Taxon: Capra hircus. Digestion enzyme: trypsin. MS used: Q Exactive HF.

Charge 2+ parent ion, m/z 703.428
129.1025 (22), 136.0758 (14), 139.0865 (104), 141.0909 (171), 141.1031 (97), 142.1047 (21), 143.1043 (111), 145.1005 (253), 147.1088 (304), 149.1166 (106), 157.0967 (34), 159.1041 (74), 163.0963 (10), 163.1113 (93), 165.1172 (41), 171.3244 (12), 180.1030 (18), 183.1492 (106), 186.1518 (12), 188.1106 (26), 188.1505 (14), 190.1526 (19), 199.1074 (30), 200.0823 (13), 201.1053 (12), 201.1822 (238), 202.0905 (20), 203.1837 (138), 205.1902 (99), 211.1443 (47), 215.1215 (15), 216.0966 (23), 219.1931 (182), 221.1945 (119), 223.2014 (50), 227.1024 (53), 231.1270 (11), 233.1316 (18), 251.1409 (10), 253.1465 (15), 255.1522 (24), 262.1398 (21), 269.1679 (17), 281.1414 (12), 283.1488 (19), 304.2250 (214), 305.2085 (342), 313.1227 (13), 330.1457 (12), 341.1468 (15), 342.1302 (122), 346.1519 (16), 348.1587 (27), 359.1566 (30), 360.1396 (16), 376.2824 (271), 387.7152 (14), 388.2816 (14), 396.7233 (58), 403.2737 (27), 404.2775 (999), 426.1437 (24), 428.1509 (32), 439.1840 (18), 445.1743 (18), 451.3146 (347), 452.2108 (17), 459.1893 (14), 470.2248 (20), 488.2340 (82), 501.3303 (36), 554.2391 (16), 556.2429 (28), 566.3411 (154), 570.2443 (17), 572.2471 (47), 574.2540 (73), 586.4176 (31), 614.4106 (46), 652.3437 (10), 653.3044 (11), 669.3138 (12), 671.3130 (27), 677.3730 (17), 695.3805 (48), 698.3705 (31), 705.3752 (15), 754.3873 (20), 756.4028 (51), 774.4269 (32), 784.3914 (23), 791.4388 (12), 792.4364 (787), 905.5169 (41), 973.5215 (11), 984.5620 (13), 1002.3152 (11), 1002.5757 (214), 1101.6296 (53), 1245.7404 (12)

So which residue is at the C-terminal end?
The residue is lysine (K).

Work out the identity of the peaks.
internal PI-CO: 183.1492
internal PE-CO: 199.1074
internal PI: 211.1443
internal PE: 227.1024
cleaved tag: 305.2085
a1: 376.2824
y4-H2O^2: 387.7152
y4^2: 396.7233
b1: 404.2775
y1: 451.3146
b2: 501.3303
y2: 566.3411
a3: 586.4176
b3: 614.4106
y3-H2O: 677.3730
y3: 695.3805
y4-H2O: 774.4269
y4: 792.4364
y5: 905.5169
y6-H2O: 984.5620
y6: 1002.5757

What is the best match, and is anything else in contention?
[+304.2054]-VPIPEDK[+304.2054]
Posterior probability: 0.99

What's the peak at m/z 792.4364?
The ion y4 accounts for m/z 792.4364: the last 4 residues (PEDK), charge 1+.

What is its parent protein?
ATP synthase peripheral stalk subunit d, mitochondrial (ATP5PD, A0A452G5E3), residues 80 to 86; number of other genes with the same peptide: 2.

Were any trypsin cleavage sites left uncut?
The peptide contains none.

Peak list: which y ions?
y1, y2, y3, y4, y5 and y6.